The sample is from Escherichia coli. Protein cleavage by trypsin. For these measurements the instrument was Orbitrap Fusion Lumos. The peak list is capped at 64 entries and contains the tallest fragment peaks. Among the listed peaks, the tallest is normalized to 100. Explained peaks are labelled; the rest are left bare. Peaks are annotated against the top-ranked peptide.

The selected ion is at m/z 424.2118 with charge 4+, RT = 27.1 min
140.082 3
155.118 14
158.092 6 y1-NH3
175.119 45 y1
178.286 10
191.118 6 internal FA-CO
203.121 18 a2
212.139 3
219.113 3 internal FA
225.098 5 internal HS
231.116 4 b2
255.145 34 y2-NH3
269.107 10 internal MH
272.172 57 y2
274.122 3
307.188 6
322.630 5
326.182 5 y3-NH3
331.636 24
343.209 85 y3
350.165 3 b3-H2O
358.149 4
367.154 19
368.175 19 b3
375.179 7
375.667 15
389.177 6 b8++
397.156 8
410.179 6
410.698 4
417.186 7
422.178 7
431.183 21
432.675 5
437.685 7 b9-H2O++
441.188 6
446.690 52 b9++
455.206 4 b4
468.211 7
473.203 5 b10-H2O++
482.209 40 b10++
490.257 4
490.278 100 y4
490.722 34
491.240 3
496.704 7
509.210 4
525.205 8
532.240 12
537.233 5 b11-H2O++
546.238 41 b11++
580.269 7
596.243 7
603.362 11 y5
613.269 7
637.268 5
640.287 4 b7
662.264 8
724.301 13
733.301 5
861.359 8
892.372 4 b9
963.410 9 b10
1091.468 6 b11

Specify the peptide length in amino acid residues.
Its length is 16 residues.

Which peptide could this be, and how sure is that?
VMHSGAGHDAQIFAPR
Match probability: 99%